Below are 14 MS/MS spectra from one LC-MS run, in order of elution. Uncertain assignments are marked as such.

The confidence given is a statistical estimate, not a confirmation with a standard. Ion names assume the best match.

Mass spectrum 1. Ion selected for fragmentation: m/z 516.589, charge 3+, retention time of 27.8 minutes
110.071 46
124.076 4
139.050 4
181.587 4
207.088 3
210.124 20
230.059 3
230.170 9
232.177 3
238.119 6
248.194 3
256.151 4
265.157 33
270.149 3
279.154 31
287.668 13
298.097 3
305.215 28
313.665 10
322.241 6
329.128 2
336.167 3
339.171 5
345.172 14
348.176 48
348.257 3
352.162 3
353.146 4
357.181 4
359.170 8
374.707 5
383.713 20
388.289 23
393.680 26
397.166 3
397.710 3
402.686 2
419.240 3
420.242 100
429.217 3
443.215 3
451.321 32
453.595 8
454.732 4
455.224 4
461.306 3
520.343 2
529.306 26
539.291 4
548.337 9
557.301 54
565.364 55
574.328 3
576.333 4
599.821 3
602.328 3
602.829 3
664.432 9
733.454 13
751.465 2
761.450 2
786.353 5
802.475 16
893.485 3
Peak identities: imm. H 110.07, b2-H2O²⁺ 270.15, b2²⁺ 279.15, int HC[Carbamidomethyl] 298.10, tag ion 305.22, b3²⁺ 359.17, b4-H3PO4²⁺ 393.68, b1 420.24, b5-H3PO4²⁺ 443.22, y1 451.32, a2 529.31, b2-H2O 539.29, y2-NH3 548.34, b2 557.30, y2 565.36, y3 664.43, y4-H3PO4 733.45, b4-H3PO4 786.35, y5-H3PO4 893.49
Candidates:
* [TMTpro]-DHC[Carbamidomethyl]S[Phospho]VNK[TMTpro] [0.99]

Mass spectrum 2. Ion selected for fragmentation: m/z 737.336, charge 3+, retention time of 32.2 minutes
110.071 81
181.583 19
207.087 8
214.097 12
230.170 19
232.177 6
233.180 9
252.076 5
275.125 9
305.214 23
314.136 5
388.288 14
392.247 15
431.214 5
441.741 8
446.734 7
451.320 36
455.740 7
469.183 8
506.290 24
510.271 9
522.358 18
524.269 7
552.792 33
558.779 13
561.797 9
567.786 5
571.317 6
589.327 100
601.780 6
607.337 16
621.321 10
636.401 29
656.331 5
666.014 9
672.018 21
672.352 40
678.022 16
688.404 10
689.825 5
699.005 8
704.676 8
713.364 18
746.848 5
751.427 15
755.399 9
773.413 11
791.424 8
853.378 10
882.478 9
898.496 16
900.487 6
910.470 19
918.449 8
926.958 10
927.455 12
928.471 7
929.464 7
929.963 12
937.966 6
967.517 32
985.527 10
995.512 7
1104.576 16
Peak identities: imm. H 110.07, int HH 275.13, tag ion 305.21, b1 392.25, y1 451.32, b6-H3PO4²⁺ 455.74, b2 506.29, y2 522.36, b7-H3PO4²⁺ 524.27, y7-H3PO4²⁺ 552.79, b3-H3PO4 589.33, y7²⁺ 601.78, y8-H3PO4²⁺ 621.32, y3 636.40, precursor-H3PO4³⁺ 704.68, y10-H3PO4²⁺ 713.36, y4 751.43, b5-H3PO4 773.41, b5-H2O 853.38, y5 898.50, b6-H3PO4 910.47, y6-H3PO4 967.52, y7-H3PO4 1104.58
Candidates:
* [TMTpro]-SNT[Phospho]PSHHS[Phospho]FDNAK[TMTpro] [0.85]
* [TMTpro]-SNTPS[Phospho]HHS[Phospho]FDNAK[TMTpro] [0.15]

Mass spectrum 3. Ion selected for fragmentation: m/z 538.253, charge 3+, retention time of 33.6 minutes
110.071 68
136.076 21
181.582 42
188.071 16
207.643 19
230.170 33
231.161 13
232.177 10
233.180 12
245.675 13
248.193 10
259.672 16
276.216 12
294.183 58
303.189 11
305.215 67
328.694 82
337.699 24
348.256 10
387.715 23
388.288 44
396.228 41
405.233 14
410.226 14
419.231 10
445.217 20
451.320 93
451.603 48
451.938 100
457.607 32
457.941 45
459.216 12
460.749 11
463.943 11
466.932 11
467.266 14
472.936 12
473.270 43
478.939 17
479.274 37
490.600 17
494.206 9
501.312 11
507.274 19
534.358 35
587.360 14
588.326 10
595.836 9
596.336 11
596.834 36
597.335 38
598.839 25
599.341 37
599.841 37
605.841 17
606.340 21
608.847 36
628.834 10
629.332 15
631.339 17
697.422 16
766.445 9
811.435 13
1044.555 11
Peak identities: imm. Y 136.08, b1²⁺ 231.16, b2²⁺ 259.67, b3-H3PO4²⁺ 294.18, tag ion 305.22, b4-H3PO4²⁺ 337.70, y1 451.32, b5-H3PO4²⁺ 459.22, b2-NH3 501.31, y2-CH4SO 534.36, b3-H3PO4 587.36
Candidates:
* [TMTpro]-RGS[Phospho]SY[Phospho]M[Oxidation]K[TMTpro] [0.70]
* [TMTpro]-RGSS[Phospho]Y[Phospho]M[Oxidation]K[TMTpro] [0.20]
* [TMTpro]-RGS[Phospho]S[Phospho]YM[Oxidation]K[TMTpro] [0.10]

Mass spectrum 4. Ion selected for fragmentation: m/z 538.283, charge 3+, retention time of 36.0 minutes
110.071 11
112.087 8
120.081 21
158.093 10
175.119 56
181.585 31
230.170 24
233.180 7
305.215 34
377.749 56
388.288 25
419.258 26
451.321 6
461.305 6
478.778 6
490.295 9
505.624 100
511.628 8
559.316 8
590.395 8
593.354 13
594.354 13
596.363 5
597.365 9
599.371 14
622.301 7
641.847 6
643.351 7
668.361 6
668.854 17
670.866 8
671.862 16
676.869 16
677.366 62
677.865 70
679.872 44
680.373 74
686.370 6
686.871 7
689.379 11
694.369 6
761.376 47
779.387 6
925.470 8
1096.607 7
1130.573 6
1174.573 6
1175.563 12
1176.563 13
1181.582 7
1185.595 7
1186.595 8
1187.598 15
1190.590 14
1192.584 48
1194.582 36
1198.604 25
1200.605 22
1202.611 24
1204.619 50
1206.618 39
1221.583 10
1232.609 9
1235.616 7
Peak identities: imm. R-NH3 112.09, imm. F 120.08, y1-NH3 158.09, y1 175.12, tag ion 305.22, y3²⁺ 377.75, b1 419.26, y5²⁺ 478.78, b2 490.30, precursor-H3PO4³⁺ 505.62, b3-H3PO4 559.32, y2-NH3 590.40, b5-H3PO4 761.38, y7-H3PO4 1096.61, y7 1194.58
Candidates:
* [TMTpro]-NAS[Phospho]SDFK[TMTpro]R [0.90]
* [TMTpro]-NASS[Phospho]DFK[TMTpro]R [0.05]

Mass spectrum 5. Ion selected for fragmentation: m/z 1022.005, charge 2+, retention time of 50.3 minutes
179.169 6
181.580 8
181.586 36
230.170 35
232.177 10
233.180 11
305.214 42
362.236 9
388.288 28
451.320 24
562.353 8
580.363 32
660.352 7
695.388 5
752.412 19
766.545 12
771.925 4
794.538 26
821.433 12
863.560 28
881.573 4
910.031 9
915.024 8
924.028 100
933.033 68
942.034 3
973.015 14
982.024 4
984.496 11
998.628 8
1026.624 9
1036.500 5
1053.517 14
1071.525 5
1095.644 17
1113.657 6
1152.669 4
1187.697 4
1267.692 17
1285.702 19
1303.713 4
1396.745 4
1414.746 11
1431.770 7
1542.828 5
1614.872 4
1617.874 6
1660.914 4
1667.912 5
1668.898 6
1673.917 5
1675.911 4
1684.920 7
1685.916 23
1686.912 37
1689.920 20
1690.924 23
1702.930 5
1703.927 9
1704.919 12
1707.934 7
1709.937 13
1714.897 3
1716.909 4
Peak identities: tag ion 305.21, b1 362.24, y1 451.32, y2-H2O 562.35, y2 580.36, y3 695.39, y4 752.41, a2 766.55, b2 794.54, y5-H3PO4 821.43, b3-H3PO4 863.56, precursor-H3PO4²⁺ 973.02, y6-H3PO4 984.50, b4-H3PO4 1026.62
Candidates:
* [TMTpro]-GK[TMTpro]S[Phospho]YS[Phospho]GDEK[TMTpro] [0.98]

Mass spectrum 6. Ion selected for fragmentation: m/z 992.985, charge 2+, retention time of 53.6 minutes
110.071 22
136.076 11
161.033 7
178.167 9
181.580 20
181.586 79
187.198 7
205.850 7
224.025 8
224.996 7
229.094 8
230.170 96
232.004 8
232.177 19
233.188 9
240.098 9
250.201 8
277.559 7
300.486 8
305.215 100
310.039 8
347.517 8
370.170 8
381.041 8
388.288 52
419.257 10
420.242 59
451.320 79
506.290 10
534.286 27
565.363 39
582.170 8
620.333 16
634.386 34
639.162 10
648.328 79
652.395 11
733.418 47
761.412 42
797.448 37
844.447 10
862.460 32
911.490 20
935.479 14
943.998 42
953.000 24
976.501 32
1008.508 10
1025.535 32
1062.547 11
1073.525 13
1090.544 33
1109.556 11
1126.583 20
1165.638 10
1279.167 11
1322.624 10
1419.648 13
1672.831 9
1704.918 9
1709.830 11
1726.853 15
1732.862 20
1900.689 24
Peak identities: imm. Y 136.08, int NN 229.09, tag ion 305.22, b1 420.24, y1 451.32, a2 506.29, b2 534.29, y2 565.36, a3 620.33, y3-H3PO4 634.39, b3 648.33, a4 733.42, b4 761.41, y4-H3PO4 797.45, b5-H2O 844.45, b5 862.46, y5-H3PO4 911.49, precursor-H3PO4²⁺ 944.00, b6 976.50, y6-H3PO4 1025.54, a7 1062.55, b7-NH3 1073.53, b7 1090.54, y7-H3PO4 1126.58, b9-H3PO4 1322.62
Candidates:
* [TMTpro]-DNNLTNNYS[Phospho]NK[TMTpro] [0.99]

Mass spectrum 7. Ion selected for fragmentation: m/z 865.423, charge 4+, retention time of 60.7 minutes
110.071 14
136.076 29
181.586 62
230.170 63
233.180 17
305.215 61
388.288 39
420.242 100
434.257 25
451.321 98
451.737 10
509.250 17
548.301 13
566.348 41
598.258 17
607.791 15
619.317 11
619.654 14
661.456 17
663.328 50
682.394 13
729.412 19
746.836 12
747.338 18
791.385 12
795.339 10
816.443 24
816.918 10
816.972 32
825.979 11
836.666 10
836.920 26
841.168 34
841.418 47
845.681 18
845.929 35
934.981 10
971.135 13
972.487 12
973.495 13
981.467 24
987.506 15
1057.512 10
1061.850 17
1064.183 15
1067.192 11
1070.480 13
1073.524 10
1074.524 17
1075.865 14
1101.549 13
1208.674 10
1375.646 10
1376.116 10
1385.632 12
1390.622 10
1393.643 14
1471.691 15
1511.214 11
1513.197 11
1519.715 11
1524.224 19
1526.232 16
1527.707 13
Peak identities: imm. Y 136.08, tag ion 305.22, b1 434.26, y1 451.32, b2 548.30, y2 566.35, b3 663.33, y3 729.41, b4 791.39, y4 816.44, y18³⁺ 971.14, y6 987.51, y7 1101.55, y9-NH3 1375.65
Candidates:
* [TMTpro]-ENDQYDEK[TMTpro]RS[Phospho]IQYNGNSYDK[TMTpro] [0.75]
* [TMTpro]-ENDQY[Phospho]DEK[TMTpro]RSIQYNGNSYDK[TMTpro] [0.20]

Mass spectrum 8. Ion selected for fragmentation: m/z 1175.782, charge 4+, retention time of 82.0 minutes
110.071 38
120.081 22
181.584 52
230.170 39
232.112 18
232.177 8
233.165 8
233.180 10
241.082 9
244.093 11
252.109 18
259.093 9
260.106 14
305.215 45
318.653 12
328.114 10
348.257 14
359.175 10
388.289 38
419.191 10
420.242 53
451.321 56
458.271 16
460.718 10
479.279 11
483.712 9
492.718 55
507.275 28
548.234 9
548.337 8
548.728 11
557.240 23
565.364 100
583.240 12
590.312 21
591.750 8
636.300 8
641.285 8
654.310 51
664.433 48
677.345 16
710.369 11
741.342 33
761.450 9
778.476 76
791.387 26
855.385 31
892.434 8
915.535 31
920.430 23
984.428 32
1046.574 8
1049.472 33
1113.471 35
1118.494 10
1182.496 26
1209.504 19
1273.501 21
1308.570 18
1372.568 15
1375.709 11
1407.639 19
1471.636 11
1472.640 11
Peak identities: imm. H 110.07, imm. F 120.08, int C[Carbamidomethyl]V-CO 232.11, int EE-H2O 241.08, int NE 244.09, int HN 252.11, int EE 259.09, int C[Carbamidomethyl]V 260.11, tag ion 305.22, int C[Carbamidomethyl]VV 359.18, b1 420.24, y1 451.32, y5²⁺ 458.27, a2 479.28, b2 507.28, y2-NH3 548.34, y2 565.36, b3-CH4SO 590.31, b3-H2O 636.30, b3 654.31, y3 664.43, b4-CH4SO 677.35, b4 741.34, y4-NH3 761.45, y4 778.48, b5-CH4SO 791.39, b5 855.39, y5 915.54, b6-CH4SO 920.43, b6 984.43, y6 1046.57, b7-CH4SO 1049.47, b7 1113.47, b8-CH4SO 1209.50, b8 1273.50, b9-CH4SO 1308.57, b9 1372.57, y9 1375.71, b10-CH4SO 1407.64, b10 1471.64, b10 13C 1472.64
Candidates:
* [TMTpro]-DSM[Oxidation]SNEEC[Carbamidomethyl]VVFINNS[Phospho]DDEK[TMTpro]YEDTNNMHNVNK[TMTpro] [0.85]
* [TMTpro]-DSM[Oxidation]SNEEC[Carbamidomethyl]VVFINNSDDEK[TMTpro]Y[Phospho]EDTNNMHNVNK[TMTpro] [0.05]
* [TMTpro]-DSM[Oxidation]SNEEC[Carbamidomethyl]VVFINNSDDEK[TMTpro]YEDT[Phospho]NNMHNVNK[TMTpro] [0.05]

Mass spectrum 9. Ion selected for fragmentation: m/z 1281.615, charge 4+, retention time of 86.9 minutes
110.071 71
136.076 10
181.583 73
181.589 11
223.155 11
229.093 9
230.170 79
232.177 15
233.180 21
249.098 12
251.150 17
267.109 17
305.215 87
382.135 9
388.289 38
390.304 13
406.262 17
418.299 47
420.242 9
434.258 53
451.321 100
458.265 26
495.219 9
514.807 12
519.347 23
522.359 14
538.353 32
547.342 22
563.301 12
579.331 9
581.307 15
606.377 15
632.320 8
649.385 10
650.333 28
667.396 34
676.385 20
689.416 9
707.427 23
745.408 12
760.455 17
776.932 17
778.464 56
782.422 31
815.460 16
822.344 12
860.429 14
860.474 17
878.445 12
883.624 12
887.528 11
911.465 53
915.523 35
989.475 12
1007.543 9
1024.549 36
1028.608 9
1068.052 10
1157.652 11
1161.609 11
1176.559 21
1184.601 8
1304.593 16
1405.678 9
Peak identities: imm. H 110.07, imm. Y 136.08, int HL-CO 223.16, int NN 229.09, int EH-H2O 249.10, int HL 251.15, int EH 267.11, tag ion 305.22, int DEH 382.14, a1 390.30, b1 418.30, y1 451.32, b6²⁺ 458.27, int DEHL 495.22, b7²⁺ 514.81, b2 519.35, y2 538.35, b8²⁺ 579.33, y7²⁺ 581.31, b3 606.38, y3-H2O 649.39, y3 667.40, b4-H2O 689.42, b4 707.43, b5-H2O 760.46, b5 778.46, y4 782.42, a6 887.53, y5 911.47, b6 915.52, y6 1024.55, b7 1028.61, b8 1157.65, y7 1161.61, y9 1405.68
Candidates:
* [TMTpro]-ITSTAHLENNTNNQGNGK[TMTpro]DEYAS[Phospho]DTLLQDEHLEDESK[TMTpro] [0.40]
* [TMTpro]-ITSTAHLENNT[Phospho]NNQGNGK[TMTpro]DEYASDTLLQDEHLEDESK[TMTpro] [0.30]
* [TMTpro]-ITSTAHLENNTNNQGNGK[TMTpro]DEYASDT[Phospho]LLQDEHLEDESK[TMTpro] [0.20]

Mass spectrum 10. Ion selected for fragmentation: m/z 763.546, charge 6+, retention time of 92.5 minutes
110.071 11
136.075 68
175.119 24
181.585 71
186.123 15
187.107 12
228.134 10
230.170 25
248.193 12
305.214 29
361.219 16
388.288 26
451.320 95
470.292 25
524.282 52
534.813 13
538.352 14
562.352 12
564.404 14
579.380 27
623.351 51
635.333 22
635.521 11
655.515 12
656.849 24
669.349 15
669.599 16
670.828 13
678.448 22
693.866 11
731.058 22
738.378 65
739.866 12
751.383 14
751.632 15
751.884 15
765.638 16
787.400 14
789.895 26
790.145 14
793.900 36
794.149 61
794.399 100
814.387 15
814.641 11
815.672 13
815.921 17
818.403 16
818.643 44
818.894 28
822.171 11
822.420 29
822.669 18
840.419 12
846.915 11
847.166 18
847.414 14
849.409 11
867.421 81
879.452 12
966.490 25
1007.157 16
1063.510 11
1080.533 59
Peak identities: imm. H 110.07, imm. Y 136.08, y1 175.12, tag ion 305.21, y3 361.22, b3²⁺ 470.29, y4 524.28, b4²⁺ 534.81, y5 623.35, b6²⁺ 656.85, y6 738.38, y7-H2O 849.41, y7 867.42, y8 966.49, y9-NH3 1063.51, y9 1080.53
Candidates:
* [TMTpro]-K[TMTpro]SDEEDNES[Phospho]VK[TMTpro]HENHVNDGNLLNVEDVYSVR [0.90]

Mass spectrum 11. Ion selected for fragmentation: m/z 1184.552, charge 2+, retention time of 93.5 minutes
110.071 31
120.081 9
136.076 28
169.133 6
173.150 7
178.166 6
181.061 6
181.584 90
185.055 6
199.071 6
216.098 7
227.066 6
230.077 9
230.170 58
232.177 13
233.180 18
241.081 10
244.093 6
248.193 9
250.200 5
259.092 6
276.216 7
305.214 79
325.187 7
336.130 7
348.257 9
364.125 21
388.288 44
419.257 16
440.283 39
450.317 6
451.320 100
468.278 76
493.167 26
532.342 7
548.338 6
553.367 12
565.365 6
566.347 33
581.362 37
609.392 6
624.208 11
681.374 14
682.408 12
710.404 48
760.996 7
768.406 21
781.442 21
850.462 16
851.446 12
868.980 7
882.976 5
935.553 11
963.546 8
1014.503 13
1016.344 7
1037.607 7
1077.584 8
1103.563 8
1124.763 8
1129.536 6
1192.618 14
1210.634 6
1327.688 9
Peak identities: imm. Y 136.08, int ND 230.08, tag ion 305.21, a1 440.28, y1 451.32, b1 468.28, y2-H2O 548.34, a2 553.37, y2 566.35, b2 581.36, y3 681.37, a3 682.41, b3 710.40, y4 768.41, b4 781.44, b5-H3PO4 850.46, y5-CH4SO 851.45, b6-H3PO4 963.55, y6-CH4SO 1014.50, b7-H3PO4 1077.58, y7-CH4SO 1129.54, b8-H3PO4 1192.62
Candidates:
* [TMTpro]-YLEAS[Phospho]INDYM[Oxidation]SDDK[TMTpro] [0.95]

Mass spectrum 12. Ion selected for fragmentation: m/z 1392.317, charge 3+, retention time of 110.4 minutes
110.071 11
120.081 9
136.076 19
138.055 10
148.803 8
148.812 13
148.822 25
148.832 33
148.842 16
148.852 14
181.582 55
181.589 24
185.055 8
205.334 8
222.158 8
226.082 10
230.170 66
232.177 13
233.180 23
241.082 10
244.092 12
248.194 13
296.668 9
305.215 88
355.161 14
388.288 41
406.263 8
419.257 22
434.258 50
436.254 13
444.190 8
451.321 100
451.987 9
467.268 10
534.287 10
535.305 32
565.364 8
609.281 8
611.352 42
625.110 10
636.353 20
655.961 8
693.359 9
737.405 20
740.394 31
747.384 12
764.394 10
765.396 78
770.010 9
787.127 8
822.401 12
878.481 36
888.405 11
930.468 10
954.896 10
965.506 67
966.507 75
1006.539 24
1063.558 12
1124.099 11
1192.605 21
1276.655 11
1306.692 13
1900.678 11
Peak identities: imm. F 120.08, tag ion 305.22, int EPQ 355.16, a1 406.26, b1 434.26, y1 451.32, b2 535.31, y2 611.35, b3 636.35, a4 737.41, y3 740.39, b4-H2O 747.38, b4 765.40, b5 878.48, y5 965.51, y5 13C 966.51, b6 1006.54, b7 1063.56, b8 1192.61
Candidates:
* [TMTpro]-ETTEIQGEIM[Oxidation]GETK[TMTpro]S[Phospho]S[Phospho]IEADFEPQEC[Carbamidomethyl]K[TMTpro] [0.45]
* [TMTpro]-ETTEIQGEIM[Oxidation]GET[Phospho]K[TMTpro]SS[Phospho]IEADFEPQEC[Carbamidomethyl]K[TMTpro] [0.25]
* [TMTpro]-ETTEIQGEIM[Oxidation]GET[Phospho]K[TMTpro]S[Phospho]SIEADFEPQEC[Carbamidomethyl]K[TMTpro] [0.20]

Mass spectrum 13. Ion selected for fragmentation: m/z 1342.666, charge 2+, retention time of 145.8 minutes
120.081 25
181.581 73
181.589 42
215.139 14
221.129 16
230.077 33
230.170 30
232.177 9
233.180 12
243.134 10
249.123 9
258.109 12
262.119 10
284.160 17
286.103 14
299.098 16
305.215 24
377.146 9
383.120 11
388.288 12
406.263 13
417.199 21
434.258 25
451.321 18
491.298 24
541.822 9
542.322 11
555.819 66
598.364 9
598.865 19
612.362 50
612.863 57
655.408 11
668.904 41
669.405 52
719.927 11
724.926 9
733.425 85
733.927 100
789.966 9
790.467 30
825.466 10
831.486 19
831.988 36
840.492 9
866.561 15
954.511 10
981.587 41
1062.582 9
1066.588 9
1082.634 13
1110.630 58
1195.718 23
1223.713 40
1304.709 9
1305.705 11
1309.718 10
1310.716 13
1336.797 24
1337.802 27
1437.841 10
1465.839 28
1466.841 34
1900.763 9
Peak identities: imm. F 120.08, y2-H2O 215.14, tag ion 305.22, int FND 377.15, a1 406.26, y4-H2O 417.20, b1 434.26, b8²⁺ 789.97, int K[TMTpro]DEI 790.47, b9-H3PO4²⁺ 831.49, b9-H3PO4²⁺ 13C 831.99, b2 866.56, b3 981.59, a4 1082.63, b4 1110.63, a5 1195.72, b5 1223.71, b6 1336.80, b6 13C 1337.80, a7 1437.84, b7 1465.84, b7 13C 1466.84
Candidates:
* [TMTpro]-EK[TMTpro]DEIIEIT[Phospho]FNDNDSTI [0.65]
* [TMTpro]-EK[TMTpro]DEIIEITFNDNDS[Phospho]TI [0.15]
* [TMTpro]-EK[TMTpro]DEIIEITFNDNDST[Phospho]I [0.15]

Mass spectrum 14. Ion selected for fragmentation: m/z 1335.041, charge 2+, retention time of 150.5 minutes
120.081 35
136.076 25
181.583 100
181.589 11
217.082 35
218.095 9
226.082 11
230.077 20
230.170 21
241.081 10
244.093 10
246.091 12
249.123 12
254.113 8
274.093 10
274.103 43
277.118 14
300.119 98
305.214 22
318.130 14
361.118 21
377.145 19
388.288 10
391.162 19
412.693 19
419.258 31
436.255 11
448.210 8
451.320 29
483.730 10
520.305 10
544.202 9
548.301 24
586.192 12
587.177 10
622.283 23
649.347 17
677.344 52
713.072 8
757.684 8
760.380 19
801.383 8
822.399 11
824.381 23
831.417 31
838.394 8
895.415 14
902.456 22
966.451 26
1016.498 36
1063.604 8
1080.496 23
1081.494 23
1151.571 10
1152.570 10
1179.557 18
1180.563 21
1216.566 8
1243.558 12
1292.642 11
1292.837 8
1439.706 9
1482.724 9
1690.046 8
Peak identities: imm. F 120.08, imm. Y 136.08, y2-H3PO4 217.08, tag ion 305.21, y3-H3PO4 318.13, int MND 361.12, int NDF 377.15, int FEN 391.16, b1 419.26, a2 520.31, b2 548.30, a3 649.35, b3 677.34, b4-CH4SO 760.38, b4 824.38, b5-CH4SO 831.42, b5 895.42, b6-CH4SO 902.46, b6 966.45, b7-CH4SO 1016.50, b7 1080.50, b7 13C 1081.49, b8-CH4SO 1179.56, b8-CH4SO 13C 1180.56, b8 1243.56, b9-CH4SO 1292.64, b10-CH4SO 1439.71
Candidates:
* [TMTpro]-NEEM[Oxidation]AANYLFENMNDFTS[Phospho]E [0.90]
* [TMTpro]-NEEM[Oxidation]AANYLFENMNDFT[Phospho]SE [0.10]

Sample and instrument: Species sampled: Plasmodium falciparum 3D7. Conditions of this sample: strain: 3D7; material: schizonts; treatment: compound 2 for 2 h then washout for 15 min; extract: phosphopeptides (SMOAC TiO2 and Fe-NTA), high pH reversed-phase fraction; tmt mix: PKG-GFP control, pkg T695A and pkg T695E lines (rapamycin treated), 3 biological x 2 technical replicates; fraction: 4. Cleavage enzyme: trypsin. Instrument = Orbitrap Eclipse; fragmentation = HCD.